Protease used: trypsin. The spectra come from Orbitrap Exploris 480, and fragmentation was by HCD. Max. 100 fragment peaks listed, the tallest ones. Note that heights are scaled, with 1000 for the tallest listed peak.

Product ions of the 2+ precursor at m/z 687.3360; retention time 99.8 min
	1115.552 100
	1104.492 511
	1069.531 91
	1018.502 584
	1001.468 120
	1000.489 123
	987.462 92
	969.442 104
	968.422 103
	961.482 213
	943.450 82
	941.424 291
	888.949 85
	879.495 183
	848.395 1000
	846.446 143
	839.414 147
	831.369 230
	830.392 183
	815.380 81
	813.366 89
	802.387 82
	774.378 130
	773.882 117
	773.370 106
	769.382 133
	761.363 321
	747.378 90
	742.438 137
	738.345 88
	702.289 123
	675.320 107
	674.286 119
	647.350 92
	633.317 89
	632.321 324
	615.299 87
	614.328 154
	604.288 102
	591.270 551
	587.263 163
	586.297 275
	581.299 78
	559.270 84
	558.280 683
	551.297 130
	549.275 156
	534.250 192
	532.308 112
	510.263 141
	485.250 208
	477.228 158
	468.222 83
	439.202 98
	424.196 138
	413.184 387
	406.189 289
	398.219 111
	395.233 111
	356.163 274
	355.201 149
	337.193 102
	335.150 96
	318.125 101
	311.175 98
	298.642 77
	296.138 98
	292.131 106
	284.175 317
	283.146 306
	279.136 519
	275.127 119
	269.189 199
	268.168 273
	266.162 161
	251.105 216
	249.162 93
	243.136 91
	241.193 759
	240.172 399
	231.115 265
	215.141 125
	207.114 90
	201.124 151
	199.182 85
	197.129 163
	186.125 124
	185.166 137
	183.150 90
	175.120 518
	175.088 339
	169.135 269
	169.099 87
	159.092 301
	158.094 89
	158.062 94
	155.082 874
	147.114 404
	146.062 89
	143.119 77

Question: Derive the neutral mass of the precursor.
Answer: (m/z − 1.00728) × 2 = 1372.657 Da.

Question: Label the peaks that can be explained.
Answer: y1 +K = 147.114 | y2 +H = 284.175 | y3 +N = 398.219 | y4 +S = 485.250 | y5 +F = 632.321 | y6 +E = 761.363 | y7 +S = 848.395 | y8 +L = 961.482 | y9 +G = 1018.502 | y10 +P = 1115.552 | y10^2 = 558.280 | b3 +(-17.03)-QFP = 356.163 | b4 +G = 413.184 | y2-18 = 266.162 | y4-17 = 468.222 | y5-17 = 615.299 | y7-18 = 830.392 | y7-17 = 831.369 | y9-18 = 1000.489 | y9-17 = 1001.468 | y10-18^2 = 549.275 | a2 = 231.115 | internal PGL = 268.168 | internal PGLS = 355.201

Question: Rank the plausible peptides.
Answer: (-17.03)-QFPGLSEFSNHK (confidence 90%)